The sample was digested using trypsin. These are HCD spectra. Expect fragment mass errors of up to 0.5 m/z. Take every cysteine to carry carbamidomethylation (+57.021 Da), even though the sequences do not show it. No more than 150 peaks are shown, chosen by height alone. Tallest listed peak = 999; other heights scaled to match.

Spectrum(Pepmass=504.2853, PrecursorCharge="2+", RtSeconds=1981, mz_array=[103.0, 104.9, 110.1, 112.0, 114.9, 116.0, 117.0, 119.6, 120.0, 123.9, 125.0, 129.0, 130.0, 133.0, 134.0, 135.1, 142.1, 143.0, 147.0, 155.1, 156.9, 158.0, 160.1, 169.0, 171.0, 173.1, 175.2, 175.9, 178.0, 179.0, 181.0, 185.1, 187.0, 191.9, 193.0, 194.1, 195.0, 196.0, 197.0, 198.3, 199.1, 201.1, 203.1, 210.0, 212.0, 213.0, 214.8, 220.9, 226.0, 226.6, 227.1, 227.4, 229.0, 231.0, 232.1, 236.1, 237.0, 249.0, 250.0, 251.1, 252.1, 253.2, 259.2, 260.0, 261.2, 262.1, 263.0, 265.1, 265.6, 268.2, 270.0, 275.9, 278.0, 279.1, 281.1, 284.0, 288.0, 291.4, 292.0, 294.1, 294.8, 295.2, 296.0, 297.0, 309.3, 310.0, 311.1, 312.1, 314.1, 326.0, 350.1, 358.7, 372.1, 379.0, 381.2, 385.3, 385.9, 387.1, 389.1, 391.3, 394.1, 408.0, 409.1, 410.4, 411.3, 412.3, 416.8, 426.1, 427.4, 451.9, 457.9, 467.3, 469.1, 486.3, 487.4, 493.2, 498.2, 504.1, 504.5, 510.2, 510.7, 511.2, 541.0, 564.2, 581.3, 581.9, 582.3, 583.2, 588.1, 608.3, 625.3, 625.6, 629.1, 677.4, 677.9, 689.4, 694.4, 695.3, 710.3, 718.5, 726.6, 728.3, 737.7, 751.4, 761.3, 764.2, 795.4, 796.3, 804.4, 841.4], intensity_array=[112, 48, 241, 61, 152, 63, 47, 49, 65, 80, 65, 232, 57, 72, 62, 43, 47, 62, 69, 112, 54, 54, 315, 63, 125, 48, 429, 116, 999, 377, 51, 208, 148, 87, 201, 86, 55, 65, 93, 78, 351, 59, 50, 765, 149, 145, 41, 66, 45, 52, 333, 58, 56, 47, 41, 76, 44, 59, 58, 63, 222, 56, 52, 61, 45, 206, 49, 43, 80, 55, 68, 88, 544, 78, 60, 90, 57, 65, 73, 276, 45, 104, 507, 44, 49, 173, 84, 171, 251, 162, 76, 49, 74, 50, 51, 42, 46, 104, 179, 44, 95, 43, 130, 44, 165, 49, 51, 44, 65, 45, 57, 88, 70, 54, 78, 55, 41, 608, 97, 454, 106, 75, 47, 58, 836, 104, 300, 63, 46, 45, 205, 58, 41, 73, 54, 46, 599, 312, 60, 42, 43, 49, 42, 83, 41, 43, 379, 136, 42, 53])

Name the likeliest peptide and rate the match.
DPTLAVVHR
Confidence: 99%

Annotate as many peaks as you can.
mz,ion
110.1,H immonium
175.2,y1
185.1,a2
213.0,b2
294.1,y2-H2O
296.0,b3-H2O
312.1,y2
314.1,b3
394.1,y3-NH3
409.1,b4-H2O
411.3,y3
412.3,y3 isotope
498.2,b5
510.2,y4
581.3,y5
677.4,y6-NH3
694.4,y6
695.3,y6 isotope
795.4,y7
796.3,y7 isotope

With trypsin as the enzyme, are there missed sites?
None were missed.

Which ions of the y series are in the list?
y1, y2, y3, y4, y5, y6 and y7.

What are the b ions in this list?
b2, b3 and b5.

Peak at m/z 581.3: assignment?
m/z: 581.3 | Ion: y5 | Description: the last 5 residues (AVVHR), charge 1+